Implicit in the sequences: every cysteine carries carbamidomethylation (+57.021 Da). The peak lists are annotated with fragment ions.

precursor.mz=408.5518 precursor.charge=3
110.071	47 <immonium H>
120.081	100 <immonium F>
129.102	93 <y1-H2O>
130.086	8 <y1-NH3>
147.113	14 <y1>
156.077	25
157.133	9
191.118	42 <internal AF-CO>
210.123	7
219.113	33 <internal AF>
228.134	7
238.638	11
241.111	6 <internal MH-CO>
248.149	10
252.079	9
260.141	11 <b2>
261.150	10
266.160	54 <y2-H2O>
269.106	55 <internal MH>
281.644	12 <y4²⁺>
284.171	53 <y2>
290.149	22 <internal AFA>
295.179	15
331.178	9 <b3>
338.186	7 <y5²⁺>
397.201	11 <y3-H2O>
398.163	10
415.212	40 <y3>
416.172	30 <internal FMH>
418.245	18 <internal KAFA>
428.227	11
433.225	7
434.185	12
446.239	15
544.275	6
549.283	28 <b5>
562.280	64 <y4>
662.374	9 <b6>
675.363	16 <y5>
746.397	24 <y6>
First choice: MKAFALFMHK
Confidence: 99%
Alternatives: n/a
Mods: none | Matched intensity: 83% | Protein: Uridine phosphorylase 2 (UPP2, O95045) | Position in protein: 71-80 | Protein's organism: Homo sapiens | Precursor neutral mass: 1222.634 Da | Stretches of unproven order: M1-K2

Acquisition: The sample analysed here came from Homo sapiens. Peptides were generated by digestion with trypsin. Fragmentation mode: HCD.